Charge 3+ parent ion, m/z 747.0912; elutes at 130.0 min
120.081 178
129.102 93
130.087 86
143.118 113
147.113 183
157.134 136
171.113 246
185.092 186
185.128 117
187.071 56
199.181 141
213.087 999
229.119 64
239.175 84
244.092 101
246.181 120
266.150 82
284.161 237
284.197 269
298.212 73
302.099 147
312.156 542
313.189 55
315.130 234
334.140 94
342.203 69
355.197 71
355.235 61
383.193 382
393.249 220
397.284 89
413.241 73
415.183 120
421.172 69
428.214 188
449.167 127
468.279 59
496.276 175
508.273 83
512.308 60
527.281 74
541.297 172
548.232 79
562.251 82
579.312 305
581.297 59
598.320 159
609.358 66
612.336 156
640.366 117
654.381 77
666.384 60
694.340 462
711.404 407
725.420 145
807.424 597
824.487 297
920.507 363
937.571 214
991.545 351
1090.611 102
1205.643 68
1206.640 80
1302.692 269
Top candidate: VALIDQALIPDVAILDADFVK
Match confidence: confident, 99%
Alternatives: -
Elemental formula: C104H171N23O31
Intensity explained: 83%
Cleavages seen: 19 of 20
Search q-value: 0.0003
Stretches of unproven order: V1-A2
Peak labels:
120.081 178 imm. F
129.102 93 y1-H2O
130.087 86 y1-NH3
143.118 113 a2
147.113 183 y1
157.134 136 int. AL-CO
171.113 246 b2
185.092 186 int. PD-CO
185.128 117 int. AL
187.071 56 int. DA
199.181 141 ?
213.087 999 int. PD
229.119 64 int. ID
239.175 84 ?
244.092 101 int. DQ
246.181 120 y2
266.150 82 ?
284.161 237 ?
284.197 269 b3
298.212 73 int. ALI
302.099 147 int. DAD
312.156 542 int. PDV
313.189 55 int. QAL
315.130 234 int. DQA
334.140 94 int. ADF
342.203 69 int. LID
355.197 71 ?
355.235 61 ?
383.193 382 int. PDVA
393.249 220 y3
397.284 89 b4
413.241 73 int. ALID
415.183 120 int. LDAD
421.172 69 ?
428.214 188 int. IDQA
449.167 127 int. DADF
468.279 59 ?
496.276 175 y9++
508.273 83 y4
512.308 60 b5
527.281 74 ?
541.297 172 ?
548.232 79 ?
562.251 82 ?
579.312 305 y5
581.297 59 ?
598.320 159 ?
609.358 66 int. PDVAIL
612.336 156 ?
640.366 117 b6
654.381 77 ?
666.384 60 ?
694.340 462 y6
711.404 407 b7
725.420 145 ?
807.424 597 y7
824.487 297 b8
920.507 363 y8
937.571 214 b9
991.545 351 y9
1090.611 102 y10
1205.643 68 y11
1206.640 80 y11 M+1
1302.692 269 y12

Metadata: Protease used: trypsin. Spectra were recorded on Q Exactive using HCD fragmentation.